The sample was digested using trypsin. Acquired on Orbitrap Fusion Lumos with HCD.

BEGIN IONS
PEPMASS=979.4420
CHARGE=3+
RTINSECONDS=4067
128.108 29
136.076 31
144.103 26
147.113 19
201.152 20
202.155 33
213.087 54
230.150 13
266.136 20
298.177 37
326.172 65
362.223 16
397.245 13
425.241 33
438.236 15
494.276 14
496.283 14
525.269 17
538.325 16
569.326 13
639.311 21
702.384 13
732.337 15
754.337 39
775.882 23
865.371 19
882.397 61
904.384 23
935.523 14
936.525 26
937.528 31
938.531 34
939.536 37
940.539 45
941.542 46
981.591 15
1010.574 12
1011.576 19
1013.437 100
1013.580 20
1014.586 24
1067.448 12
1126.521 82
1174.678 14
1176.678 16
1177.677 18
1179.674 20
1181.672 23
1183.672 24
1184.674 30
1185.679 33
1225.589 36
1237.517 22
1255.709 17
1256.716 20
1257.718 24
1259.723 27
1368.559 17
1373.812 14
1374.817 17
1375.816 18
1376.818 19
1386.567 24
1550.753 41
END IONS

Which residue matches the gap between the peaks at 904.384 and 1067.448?
The residue matching the gap of 163.064 is tyrosine (Y), residue mass 163.063.

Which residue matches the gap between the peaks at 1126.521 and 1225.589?
The gap equals 99.068 and corresponds to valine (V), which has a residue mass of 99.068.

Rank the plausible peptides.
LTTC(cam)ANAGDYSTMPDIVLMQDNSYQK
P(correct): 99%
Other possibilities: n/a

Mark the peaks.
y8 (1013.437), y9 (1126.521), int(PDI) (326.172), y7 (882.397), y13 (1550.753), y6 (754.337), b3-H2O (298.177), y10 (1225.589), int(PDIV) (425.241), Y immonium (136.076), b13 (1386.567), b9 (904.384), y13++ (775.882), b12-H2O (1237.517), y5 (639.311), y1 (147.113), y7-NH3 (865.371), y4 (525.269), b13-H2O (1368.559), int(PDIVL) (538.325), y3 (438.236), b7 (732.337), b10 (1067.448)

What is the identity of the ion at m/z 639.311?
mz=639.311; ion=y5; description=the last 5 residues (NSYQK), charge 1+

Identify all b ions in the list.
b7, b9, b10 and b13.

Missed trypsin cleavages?
None.